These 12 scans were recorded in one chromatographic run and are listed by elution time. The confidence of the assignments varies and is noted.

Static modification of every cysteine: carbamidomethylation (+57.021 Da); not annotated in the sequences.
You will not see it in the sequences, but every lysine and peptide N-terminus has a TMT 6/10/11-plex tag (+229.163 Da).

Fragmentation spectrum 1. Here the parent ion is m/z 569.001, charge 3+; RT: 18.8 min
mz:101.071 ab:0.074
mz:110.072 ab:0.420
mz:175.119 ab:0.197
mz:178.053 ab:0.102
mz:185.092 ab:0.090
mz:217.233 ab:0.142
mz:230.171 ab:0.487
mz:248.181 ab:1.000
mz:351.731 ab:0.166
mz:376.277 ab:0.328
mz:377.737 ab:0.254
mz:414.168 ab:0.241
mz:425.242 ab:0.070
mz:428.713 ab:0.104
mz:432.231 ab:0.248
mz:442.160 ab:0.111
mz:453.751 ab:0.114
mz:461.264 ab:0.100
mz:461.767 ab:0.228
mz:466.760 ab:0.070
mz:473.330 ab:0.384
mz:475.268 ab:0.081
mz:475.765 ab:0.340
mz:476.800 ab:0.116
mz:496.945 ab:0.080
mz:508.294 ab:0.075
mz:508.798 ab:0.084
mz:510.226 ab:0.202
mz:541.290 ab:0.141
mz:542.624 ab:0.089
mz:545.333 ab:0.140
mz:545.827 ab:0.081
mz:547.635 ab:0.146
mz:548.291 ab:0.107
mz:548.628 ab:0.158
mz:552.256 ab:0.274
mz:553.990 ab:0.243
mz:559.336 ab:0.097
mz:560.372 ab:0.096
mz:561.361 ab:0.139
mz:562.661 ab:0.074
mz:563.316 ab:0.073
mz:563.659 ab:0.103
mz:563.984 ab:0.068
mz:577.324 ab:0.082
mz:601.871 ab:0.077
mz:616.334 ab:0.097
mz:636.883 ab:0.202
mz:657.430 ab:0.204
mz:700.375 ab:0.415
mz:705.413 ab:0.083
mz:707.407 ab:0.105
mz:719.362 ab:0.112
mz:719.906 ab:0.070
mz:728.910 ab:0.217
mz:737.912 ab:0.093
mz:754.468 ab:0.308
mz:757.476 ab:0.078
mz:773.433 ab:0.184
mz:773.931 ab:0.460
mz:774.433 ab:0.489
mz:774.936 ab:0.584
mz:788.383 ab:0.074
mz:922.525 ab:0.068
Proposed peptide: none found

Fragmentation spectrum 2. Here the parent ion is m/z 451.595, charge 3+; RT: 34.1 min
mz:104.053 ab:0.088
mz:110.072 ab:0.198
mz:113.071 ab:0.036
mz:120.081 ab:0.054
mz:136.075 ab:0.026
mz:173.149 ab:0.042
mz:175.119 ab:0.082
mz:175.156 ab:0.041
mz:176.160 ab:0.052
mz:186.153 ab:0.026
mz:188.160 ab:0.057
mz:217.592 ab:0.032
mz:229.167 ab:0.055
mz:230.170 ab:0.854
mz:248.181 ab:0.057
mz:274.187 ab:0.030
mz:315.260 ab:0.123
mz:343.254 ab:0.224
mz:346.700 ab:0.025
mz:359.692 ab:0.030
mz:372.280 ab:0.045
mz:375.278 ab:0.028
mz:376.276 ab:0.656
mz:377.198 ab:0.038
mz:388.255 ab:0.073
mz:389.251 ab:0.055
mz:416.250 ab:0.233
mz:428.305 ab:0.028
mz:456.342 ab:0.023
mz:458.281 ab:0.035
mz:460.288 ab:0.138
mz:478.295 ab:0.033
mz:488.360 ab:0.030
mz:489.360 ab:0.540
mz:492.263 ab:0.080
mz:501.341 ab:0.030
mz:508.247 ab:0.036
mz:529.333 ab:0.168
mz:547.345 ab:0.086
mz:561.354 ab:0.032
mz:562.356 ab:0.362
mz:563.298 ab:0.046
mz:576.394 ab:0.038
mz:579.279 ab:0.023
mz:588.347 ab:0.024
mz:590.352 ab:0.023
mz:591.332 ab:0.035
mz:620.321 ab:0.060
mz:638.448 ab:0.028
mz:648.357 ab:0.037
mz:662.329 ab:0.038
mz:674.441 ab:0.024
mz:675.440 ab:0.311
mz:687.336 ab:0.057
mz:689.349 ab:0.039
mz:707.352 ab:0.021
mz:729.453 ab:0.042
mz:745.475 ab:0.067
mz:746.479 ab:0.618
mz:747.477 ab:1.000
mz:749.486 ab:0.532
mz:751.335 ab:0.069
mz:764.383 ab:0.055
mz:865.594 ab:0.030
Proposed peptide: M(+15.99)MAN(+0.98)GILK
Posterior probability: 0.75
Runners-up: MM(+15.99)AN(+0.98)GILK (prob. 0.20)
Interpreted peaks, assuming the first: 230.17: whole tag | 376.28: y1 | 489.36: y2 | 104.05: immonium M | 751.34: b5 | 687.34: b5-CH4SO | 508.25: b2 | 579.28: b3

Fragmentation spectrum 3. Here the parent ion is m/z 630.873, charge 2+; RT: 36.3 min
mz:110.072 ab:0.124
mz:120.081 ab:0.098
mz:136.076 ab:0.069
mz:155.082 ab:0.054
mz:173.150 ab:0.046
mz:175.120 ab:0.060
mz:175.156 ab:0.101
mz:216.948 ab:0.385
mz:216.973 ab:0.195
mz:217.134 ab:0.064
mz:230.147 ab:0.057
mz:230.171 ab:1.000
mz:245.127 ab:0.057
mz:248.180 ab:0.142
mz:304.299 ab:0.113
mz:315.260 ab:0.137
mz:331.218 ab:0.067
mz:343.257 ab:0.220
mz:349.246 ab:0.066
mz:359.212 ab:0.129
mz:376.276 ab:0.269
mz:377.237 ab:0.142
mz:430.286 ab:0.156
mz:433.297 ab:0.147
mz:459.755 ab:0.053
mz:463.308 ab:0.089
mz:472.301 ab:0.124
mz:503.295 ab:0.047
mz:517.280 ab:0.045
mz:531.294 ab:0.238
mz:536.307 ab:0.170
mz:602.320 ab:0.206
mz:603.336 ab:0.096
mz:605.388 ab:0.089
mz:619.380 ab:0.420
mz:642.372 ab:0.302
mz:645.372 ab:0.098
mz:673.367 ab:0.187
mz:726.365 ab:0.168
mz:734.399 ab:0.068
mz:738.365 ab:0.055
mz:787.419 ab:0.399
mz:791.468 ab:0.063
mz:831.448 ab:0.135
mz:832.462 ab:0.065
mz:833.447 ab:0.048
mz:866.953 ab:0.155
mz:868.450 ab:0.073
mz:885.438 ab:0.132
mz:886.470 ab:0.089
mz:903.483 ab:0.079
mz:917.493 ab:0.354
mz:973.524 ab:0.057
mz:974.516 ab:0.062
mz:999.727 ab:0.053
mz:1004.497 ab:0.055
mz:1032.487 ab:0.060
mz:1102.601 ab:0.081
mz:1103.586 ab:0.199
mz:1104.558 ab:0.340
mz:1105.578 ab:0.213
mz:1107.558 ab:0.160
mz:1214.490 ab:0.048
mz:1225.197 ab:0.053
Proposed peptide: LSPN(+0.98)GWK
Posterior probability: 0.98
Interpreted peaks: 230.17: whole tag | 619.38: y3 | 642.37: b4 | 376.28: y1 | 343.26: b1 | 430.29: b2 | 315.26: a1 | 831.45: y5 | 868.45: b6-NH3 | 734.40: y4 | 459.76: y6²⁺

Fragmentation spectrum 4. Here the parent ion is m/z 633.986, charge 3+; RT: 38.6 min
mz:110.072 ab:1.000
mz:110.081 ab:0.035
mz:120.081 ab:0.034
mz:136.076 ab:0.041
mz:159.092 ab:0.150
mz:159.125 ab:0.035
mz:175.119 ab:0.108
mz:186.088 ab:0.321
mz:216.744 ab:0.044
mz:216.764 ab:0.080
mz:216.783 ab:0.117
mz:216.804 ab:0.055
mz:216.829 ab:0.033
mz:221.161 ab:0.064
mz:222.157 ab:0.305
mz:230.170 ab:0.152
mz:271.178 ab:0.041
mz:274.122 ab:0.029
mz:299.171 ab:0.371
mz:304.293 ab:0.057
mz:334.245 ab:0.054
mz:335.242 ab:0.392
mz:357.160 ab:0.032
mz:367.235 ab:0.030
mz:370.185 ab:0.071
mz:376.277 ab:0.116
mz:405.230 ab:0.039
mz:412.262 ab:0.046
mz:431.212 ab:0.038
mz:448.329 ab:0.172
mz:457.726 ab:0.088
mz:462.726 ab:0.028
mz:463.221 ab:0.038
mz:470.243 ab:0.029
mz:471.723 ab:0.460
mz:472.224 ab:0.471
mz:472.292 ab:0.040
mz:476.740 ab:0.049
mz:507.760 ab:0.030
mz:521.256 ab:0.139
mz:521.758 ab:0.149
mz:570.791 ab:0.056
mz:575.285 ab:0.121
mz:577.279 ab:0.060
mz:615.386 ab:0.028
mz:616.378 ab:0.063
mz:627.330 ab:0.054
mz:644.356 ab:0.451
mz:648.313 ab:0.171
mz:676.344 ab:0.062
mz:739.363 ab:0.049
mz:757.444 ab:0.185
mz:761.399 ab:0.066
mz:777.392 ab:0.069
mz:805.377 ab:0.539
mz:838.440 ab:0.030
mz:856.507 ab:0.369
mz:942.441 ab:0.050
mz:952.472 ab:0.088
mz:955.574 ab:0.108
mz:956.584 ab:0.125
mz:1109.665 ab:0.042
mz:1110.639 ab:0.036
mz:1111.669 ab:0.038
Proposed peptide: HQDEVNWIAGDVMR isolated at M+1
Posterior probability: 0.80
Interpreted peaks: 110.07: immonium H | 648.31: y6 | 230.17: whole tag | 159.09: immonium W | 175.12: y1 | 952.47: b6 | 370.19: b4²⁺ | 761.40: y7 | 577.28: y5 | 476.74: b6²⁺ | 739.36: b4 | 405.23: y3 | 367.24: b1 | 838.44: b5

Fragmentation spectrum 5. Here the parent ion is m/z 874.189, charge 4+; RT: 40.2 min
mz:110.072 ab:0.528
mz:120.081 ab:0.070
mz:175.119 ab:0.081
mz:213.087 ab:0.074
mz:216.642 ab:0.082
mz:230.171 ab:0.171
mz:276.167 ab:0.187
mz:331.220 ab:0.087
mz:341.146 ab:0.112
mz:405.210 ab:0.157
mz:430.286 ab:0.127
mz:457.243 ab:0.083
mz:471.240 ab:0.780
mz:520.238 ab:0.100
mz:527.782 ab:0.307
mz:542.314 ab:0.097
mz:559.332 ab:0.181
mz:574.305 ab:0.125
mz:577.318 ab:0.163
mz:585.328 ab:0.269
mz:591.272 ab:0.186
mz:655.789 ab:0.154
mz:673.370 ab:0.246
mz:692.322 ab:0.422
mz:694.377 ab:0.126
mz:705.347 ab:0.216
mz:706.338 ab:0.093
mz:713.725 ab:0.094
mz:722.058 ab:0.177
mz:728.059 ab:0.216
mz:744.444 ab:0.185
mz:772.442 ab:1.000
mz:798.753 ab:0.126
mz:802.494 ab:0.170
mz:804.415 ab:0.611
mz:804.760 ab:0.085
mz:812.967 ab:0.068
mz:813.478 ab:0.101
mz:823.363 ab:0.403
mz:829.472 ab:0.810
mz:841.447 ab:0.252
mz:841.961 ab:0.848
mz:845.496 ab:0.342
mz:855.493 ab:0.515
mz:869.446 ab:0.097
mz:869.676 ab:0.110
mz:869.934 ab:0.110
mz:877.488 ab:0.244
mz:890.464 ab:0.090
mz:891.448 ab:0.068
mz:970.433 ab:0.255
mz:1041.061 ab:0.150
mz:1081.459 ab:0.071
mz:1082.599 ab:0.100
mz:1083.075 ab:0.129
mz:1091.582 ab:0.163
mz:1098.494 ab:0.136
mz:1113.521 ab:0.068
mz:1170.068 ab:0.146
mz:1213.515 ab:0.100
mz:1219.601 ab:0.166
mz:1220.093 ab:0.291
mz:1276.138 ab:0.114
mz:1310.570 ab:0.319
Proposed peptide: SQEMVHLVNKEPTETPDQFMTADETR isolated at M+2
Posterior probability: 0.99
Interpreted peaks: 471.24: b6²⁺ | 804.42: b5 | 110.07: immonium H | 692.32: y6 | 823.36: y7 | 1310.57: y11 | 527.78: b7²⁺ | 1220.09: y19²⁺ 13C | 585.33: b11³⁺ | 970.43: y8 | 841.45: b18³⁺ | 877.49: b11²⁺ | 705.35: b4 | 728.06: b15³⁺ | 276.17: y2 | 591.27: y5 | 230.17: whole tag | 1219.60: y19²⁺ | 577.32: b8²⁺ | 1091.58: b15²⁺ | 405.21: y3 | 655.79: y11²⁺ | 1041.06: b14²⁺ | 1170.07: y18²⁺ | 1098.49: y9 | 1083.08: b15-NH3²⁺ | 798.75: b17³⁺ | 694.38: b14³⁺ | 574.31: b3 | 1276.14: y20²⁺ | 341.15: PDQ internal | 1213.52: y10 | 520.24: y4 | 542.31: b10³⁺ | 890.46: b19³⁺ | 175.12: y1 | 213.09: PD internal | 1081.46: y9-NH3 | 120.08: immonium F | 812.97: b10²⁺

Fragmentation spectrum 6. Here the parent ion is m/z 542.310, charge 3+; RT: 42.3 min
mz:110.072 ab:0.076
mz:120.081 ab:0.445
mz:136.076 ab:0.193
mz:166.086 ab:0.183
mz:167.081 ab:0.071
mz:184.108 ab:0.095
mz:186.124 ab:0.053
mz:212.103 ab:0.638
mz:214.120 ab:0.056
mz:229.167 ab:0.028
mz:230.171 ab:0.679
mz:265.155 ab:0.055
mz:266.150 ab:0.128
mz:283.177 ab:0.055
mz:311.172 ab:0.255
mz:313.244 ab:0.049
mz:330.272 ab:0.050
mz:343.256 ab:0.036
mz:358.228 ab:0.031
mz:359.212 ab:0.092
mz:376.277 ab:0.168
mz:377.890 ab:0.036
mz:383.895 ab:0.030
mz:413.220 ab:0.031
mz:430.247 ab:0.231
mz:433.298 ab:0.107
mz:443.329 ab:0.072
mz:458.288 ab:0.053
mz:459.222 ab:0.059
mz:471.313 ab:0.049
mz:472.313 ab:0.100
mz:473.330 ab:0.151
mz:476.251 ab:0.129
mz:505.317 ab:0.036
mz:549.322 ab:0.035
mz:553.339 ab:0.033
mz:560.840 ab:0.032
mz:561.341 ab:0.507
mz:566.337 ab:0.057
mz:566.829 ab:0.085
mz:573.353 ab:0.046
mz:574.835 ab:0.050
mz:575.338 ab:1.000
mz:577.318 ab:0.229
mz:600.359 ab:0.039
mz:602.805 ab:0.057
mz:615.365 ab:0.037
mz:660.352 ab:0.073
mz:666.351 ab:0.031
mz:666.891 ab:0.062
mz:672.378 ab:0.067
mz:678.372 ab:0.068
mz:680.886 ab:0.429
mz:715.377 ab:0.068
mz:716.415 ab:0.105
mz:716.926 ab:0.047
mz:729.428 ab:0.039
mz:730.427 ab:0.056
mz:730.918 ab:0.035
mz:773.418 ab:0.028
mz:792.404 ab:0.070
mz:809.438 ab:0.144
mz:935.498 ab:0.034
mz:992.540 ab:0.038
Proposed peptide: EAFTNKPNVF
Posterior probability: 0.99
Interpreted peaks: 575.34: b6²⁺ | 230.17: whole tag | 212.10: PN internal | 120.08: immonium F | 680.89: b8²⁺ | 311.17: PNV internal | 430.25: b2 | 577.32: b3 | 166.09: y1 | 476.25: y4 | 184.11: PN-CO internal | 359.21: b1 | 566.83: b6-NH3²⁺ | 660.35: b4-H2O | 792.40: b5 | 678.37: b4 | 672.38: b8-NH3²⁺ | 459.22: y4-NH3 | 566.34: b6-H2O²⁺ | 730.43: b9²⁺ | 214.12: NV internal | 265.16: y2 | 186.12: NV-CO internal | 573.35: TNK internal | 549.32: a3

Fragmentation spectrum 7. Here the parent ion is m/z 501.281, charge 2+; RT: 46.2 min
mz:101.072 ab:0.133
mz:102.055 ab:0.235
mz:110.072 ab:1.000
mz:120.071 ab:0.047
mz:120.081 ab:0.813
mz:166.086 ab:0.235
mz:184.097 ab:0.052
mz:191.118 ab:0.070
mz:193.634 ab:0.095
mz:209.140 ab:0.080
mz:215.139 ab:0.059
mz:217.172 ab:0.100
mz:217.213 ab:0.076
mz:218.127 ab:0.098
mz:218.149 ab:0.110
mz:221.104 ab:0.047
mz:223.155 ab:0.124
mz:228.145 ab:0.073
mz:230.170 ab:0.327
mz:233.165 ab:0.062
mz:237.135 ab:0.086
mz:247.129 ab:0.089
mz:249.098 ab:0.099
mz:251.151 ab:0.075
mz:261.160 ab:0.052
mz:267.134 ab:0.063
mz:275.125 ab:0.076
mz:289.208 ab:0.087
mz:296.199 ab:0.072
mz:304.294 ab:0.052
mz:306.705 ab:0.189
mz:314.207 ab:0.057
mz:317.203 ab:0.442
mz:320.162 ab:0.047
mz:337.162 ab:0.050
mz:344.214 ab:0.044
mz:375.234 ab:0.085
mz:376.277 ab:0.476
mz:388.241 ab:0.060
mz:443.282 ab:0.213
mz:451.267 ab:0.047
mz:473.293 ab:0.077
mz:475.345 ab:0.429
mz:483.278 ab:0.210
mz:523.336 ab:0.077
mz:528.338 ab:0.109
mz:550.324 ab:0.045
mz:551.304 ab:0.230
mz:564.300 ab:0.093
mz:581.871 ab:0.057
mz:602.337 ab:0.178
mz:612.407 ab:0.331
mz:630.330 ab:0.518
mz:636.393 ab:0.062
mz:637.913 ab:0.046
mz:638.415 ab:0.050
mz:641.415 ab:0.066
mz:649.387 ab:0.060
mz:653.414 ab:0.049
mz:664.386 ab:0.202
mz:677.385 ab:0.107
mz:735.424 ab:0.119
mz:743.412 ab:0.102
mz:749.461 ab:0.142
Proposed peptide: GTYLATF
Posterior probability: 0.70
Interpreted peaks: 120.08: immonium F | 230.17: whole tag | 166.09: y1 | 551.30: b3 | 664.39: b4 | 735.42: b5 | 267.13: y2 | 636.39: a4 | 388.24: b2 | 320.16: y3-H2O

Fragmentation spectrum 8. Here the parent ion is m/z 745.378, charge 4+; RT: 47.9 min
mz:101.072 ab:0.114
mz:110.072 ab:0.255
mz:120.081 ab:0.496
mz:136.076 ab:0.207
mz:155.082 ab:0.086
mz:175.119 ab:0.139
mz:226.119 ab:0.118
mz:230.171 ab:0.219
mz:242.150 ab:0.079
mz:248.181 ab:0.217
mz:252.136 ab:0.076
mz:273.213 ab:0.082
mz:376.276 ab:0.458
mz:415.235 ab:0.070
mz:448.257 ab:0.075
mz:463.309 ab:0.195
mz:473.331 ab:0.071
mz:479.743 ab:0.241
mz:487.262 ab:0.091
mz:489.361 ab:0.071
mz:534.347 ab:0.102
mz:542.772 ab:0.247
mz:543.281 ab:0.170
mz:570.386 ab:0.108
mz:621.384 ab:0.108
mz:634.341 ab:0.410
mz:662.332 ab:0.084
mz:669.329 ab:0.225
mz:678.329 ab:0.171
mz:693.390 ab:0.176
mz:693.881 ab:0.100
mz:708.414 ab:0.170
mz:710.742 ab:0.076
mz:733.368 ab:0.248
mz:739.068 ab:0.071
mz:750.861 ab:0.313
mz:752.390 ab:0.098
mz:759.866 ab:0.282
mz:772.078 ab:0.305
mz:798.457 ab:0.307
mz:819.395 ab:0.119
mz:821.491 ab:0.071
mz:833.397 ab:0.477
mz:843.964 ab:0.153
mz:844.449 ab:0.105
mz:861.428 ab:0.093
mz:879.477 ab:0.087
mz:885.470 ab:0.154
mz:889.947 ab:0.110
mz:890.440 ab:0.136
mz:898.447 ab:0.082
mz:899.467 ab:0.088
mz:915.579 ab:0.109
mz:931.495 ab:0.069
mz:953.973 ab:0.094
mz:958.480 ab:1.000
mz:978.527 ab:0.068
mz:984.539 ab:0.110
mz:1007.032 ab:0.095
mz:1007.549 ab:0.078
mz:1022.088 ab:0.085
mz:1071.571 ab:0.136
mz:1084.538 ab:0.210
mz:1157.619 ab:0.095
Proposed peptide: EQQHFGQPSSYFLQLPQAMELNR isolated at M+1
Posterior probability: 0.99
Interpreted peaks: 958.48: y8 | 120.08: immonium F | 833.40: b12²⁺ | 750.86: b11-H2O²⁺ | 759.87: b11²⁺ | 110.07: immonium H | 733.37: y6 | 542.77: b7²⁺ | 479.74: y8²⁺ | 669.33: b10-H2O²⁺ | 230.17: whole tag | 1084.54: b7 | 136.08: immonium Y | 678.33: b10²⁺ | 175.12: y1 | 1071.57: y9 | 890.44: y15-NH3²⁺ | 226.12: QP internal | 101.07: immonium Q | 889.95: b13²⁺ | 752.39: b4 | 953.97: b14²⁺ | 861.43: y7 | 899.47: b5 | 662.33: y5 | 242.15: LQ internal

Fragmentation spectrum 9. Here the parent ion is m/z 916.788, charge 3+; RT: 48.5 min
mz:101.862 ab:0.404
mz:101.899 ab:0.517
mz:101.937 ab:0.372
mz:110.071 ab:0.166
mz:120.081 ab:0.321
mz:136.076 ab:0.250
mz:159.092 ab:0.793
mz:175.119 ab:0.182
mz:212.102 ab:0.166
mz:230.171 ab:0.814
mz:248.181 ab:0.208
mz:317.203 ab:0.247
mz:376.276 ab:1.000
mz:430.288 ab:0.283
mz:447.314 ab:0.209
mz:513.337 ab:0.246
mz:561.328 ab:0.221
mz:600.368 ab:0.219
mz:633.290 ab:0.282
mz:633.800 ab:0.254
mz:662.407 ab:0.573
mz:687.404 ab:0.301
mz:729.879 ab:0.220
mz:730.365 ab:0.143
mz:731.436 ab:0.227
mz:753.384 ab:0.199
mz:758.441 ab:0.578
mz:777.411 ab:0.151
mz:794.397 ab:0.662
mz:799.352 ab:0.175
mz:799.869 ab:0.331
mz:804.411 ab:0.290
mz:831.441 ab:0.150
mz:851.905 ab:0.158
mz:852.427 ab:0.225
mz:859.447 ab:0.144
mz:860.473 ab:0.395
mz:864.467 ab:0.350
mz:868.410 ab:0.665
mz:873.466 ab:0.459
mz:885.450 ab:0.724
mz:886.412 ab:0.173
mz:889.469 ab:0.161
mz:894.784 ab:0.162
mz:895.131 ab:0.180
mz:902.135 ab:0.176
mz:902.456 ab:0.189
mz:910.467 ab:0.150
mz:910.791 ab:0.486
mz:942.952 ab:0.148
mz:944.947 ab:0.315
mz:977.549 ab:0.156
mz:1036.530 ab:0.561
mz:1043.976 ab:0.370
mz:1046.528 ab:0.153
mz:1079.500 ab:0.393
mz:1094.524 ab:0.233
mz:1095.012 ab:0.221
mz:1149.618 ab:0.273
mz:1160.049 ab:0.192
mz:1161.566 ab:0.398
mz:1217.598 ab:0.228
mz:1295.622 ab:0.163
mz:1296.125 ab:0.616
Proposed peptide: not identified

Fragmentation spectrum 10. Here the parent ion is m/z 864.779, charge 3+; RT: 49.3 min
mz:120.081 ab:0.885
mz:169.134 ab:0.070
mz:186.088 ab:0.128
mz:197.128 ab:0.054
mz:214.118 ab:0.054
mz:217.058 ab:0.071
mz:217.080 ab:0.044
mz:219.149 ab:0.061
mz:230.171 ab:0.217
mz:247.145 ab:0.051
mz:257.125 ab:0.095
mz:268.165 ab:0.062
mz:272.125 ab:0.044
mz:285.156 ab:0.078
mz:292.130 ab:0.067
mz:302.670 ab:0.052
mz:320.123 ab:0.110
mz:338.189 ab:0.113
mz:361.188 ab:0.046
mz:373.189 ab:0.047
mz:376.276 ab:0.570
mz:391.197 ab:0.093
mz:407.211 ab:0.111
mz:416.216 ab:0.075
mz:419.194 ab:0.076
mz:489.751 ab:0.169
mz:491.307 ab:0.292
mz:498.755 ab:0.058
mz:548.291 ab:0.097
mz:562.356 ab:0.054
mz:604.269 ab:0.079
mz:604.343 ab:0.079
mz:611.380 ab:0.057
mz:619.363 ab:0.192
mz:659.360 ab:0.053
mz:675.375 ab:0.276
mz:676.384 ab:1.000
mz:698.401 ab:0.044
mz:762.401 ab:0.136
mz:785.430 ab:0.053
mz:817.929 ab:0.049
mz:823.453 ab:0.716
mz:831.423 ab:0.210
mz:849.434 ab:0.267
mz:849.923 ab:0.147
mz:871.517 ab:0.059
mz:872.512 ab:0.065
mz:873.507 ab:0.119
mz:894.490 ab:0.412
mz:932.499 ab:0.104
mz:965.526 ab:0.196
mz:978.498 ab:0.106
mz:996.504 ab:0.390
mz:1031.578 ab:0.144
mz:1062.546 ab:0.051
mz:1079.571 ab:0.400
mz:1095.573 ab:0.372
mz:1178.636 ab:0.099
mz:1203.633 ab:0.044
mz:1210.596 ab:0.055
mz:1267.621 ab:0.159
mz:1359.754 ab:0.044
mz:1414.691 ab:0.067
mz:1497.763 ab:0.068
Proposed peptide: M(+15.99)NLASSFVN(+0.98)GFVNAAFGQDK
Posterior probability: 0.98
Interpreted peaks: 676.38: y4 | 120.08: immonium F | 823.45: y5 | 376.28: y1 | 894.49: y6 | 1079.57: y8 | 996.50: b7 | 1095.57: b8 | 491.31: y2 | 675.38: b4 | 849.43: b6 | 230.17: whole tag | 831.42: b6-H2O | 965.53: y7 | 619.36: y3 | 1267.62: b10 | 1031.58: b8-CH4SO | 762.40: b5 | 186.09: NA internal | 320.12: N(+0.98)GF internal | 978.50: b7-H2O | 932.50: b7-CH4SO | 1178.64: y9 | 257.13: NAA internal | 285.16: VNA internal | 419.19: FVN(+0.98)G internal | 1497.76: y12 | 1414.69: b11 | 219.15: FV-CO internal | 1210.60: b9 | 214.12: VN internal | 659.36: y4-NH3 | 247.15: FV internal | 1062.55: y8-NH3 | 361.19: FVN internal | 698.40: b5-CH4SO | 272.13: VN(+0.98)G internal

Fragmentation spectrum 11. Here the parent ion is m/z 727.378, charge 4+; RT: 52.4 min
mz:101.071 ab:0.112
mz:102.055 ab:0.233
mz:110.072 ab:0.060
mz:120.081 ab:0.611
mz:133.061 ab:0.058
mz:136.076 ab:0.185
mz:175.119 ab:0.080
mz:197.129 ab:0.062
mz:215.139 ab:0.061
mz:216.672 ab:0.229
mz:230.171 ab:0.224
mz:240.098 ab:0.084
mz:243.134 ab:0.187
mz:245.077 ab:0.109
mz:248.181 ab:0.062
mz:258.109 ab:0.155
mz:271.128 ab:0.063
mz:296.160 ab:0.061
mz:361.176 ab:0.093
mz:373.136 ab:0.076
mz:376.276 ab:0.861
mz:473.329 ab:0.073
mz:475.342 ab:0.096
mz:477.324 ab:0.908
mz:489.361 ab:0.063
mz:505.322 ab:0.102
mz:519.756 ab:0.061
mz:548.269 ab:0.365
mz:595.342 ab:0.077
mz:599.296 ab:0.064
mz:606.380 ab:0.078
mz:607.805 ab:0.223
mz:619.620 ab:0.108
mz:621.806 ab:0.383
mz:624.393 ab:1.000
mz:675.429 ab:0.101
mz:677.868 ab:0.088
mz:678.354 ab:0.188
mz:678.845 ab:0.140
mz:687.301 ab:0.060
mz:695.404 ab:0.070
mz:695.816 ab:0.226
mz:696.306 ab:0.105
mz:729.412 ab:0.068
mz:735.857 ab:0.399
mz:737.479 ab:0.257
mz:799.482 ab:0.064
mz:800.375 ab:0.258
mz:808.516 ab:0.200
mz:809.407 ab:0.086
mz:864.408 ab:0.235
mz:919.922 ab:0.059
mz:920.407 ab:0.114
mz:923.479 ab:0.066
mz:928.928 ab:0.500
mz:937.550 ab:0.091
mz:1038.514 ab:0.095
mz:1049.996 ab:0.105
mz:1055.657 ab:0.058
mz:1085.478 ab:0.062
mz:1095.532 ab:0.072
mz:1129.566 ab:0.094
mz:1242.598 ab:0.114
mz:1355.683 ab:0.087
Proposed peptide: LHDVNN(+0.98)DGFLDEQELEALFTK
Posterior probability: 0.50
Runners-up: LHDVN(+0.98)NDGFLDEQELEALFTK (prob. 0.45)
Interpreted peaks, assuming the first: 624.39: y3 | 477.32: y2 | 376.28: y1 | 120.08: immonium F | 928.93: b14²⁺ | 735.86: b11²⁺ | 621.81: b9²⁺ | 548.27: b8²⁺ | 800.38: b12²⁺ | 737.48: y4 | 864.41: b13²⁺ | 102.06: immonium E | 230.17: whole tag | 808.52: y5 | 243.13: EL internal | 258.11: EQ internal | 1242.60: b9 | 101.07: immonium Q | 245.08: DE internal | 1050.00: b16²⁺ | 1038.51: b7 | 937.55: y6 | 1355.68: b10 | 240.10: EQ-H2O internal | 606.38: y3-H2O | 595.34: b3 | 373.14: DEQ internal | 1095.53: b8 | 923.48: b6 | 519.76: b7²⁺ | 215.14: EL-CO internal | 110.07: immonium H | 919.92: b14-H2O²⁺

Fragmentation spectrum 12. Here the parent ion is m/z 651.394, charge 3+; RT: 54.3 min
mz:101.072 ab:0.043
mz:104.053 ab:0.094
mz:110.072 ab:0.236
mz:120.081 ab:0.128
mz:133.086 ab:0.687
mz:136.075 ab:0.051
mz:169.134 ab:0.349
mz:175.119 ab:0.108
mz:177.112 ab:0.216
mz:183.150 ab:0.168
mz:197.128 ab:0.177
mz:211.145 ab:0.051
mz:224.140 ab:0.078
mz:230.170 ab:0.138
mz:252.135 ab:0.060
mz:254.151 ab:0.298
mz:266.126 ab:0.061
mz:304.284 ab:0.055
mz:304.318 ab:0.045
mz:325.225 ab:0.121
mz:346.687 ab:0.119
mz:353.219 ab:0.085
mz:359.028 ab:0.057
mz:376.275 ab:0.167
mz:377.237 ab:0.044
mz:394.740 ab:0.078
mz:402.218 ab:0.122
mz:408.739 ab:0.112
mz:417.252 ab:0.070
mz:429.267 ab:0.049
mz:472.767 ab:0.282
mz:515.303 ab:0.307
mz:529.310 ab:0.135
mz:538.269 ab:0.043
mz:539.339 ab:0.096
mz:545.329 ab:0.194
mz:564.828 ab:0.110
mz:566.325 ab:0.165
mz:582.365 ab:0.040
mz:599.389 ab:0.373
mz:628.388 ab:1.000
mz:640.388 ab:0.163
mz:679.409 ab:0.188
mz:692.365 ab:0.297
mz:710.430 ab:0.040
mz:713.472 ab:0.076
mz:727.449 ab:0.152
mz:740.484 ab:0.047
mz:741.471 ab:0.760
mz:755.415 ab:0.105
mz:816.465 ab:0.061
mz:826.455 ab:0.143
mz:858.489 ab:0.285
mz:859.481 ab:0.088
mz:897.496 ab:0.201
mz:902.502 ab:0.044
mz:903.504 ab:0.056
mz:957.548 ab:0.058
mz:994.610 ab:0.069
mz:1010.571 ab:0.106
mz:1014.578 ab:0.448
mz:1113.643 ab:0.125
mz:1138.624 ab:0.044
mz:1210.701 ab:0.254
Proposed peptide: GDLLIPVGVMQPLTLR isolated at M+1
Posterior probability: 0.99
Interpreted peaks: 628.39: b4 | 741.47: b5 | 1014.58: y9 | 599.39: y5 | 515.30: b3 | 254.15: PVG internal | 858.49: y7 | 1210.70: y11 | 727.45: y6 | 230.17: whole tag | 1113.64: y10 | 402.22: b2 | 175.12: y1 | 104.05: immonium M | 353.22: PVGV internal | 713.47: a5 | 994.61: b8 | 957.55: y8 | 101.07: immonium Q | 582.37: y5-NH3 | 710.43: y6-NH3

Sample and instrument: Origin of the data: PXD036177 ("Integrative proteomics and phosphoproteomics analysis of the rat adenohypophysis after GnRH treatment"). This one is from Rattus norvegicus. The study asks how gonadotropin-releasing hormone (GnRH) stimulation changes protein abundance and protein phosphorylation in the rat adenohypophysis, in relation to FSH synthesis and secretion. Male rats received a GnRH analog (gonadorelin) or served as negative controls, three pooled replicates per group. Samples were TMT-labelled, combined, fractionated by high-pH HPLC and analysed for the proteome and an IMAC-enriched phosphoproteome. Recorded for this sample: material: adenohypophysis; multiplexed conditions: negative control and GnRH (gonadorelin) treated. Peptides were generated by digestion with trypsin. How were the spectra acquired? On Q Exactive HF, using HCD.